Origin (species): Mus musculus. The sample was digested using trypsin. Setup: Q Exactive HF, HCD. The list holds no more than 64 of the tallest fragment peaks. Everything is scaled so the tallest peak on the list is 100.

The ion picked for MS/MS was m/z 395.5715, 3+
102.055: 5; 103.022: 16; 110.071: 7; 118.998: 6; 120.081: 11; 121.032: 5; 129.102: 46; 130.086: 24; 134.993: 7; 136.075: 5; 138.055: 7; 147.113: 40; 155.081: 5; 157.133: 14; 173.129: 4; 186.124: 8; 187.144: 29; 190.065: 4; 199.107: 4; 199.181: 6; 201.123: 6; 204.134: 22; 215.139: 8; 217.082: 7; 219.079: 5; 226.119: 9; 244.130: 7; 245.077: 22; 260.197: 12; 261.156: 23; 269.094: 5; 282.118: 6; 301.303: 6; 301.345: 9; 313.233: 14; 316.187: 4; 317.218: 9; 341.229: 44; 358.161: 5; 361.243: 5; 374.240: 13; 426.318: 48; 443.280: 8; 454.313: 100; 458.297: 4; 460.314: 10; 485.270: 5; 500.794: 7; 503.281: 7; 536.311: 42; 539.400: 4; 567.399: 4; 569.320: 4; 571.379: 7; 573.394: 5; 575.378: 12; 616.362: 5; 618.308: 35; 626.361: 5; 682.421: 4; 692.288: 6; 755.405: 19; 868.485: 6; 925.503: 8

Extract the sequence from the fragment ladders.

The neutral mass calculated from the precursor m/z 395.5715 and charge 3+ is 1183.693 Da.

y-ion series, C-terminus onward, starting at 19.018 (water plus a proton):
y1 147.113: +128.095 = K
y2 261.156: +114.043 = N
y3 374.240: +113.084 = L/I
y4 503.281: +129.041 = E
y5 618.308: +115.027 = D
From the last y ion up to MH+: 566.39 = an unassigned stretch

Reading from the N-terminal end, the b series starts at a proton (1.007):
b? 341.229: +340.222 = an unassigned stretch
b? 454.313: +113.084 = L/I
b? 567.399: +113.086 = L/I
b? 682.421: +115.022 = D

Reading, N- to C-terminus: (340.222 Da)LLDELNK (unresolved stretches are given as masses). I and L are not distinguished.

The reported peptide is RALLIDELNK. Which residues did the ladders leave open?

340.222 = RAL (calculated 340.222)
Its calculated mass is 1183.692 Da, and the precursor gives 1183.693.

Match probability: 99%
Assignments:
- 102.06: E immonium
- 129.10: y_1-H2O
- 130.09: y_1-NH3
- 147.11: y_1
- 244.13: y_2-NH3
- 261.16: y_2
- 313.23: a_3
- 341.23: b_3
- 358.16: int IDE
- 374.24: y_3
- 426.32: a_4
- 454.31: b_4
- 485.27: y_4-H2O
- 503.28: y_4
- 539.40: a_5
- 567.40: b_5
- 618.31: y_5
- 682.42: b_6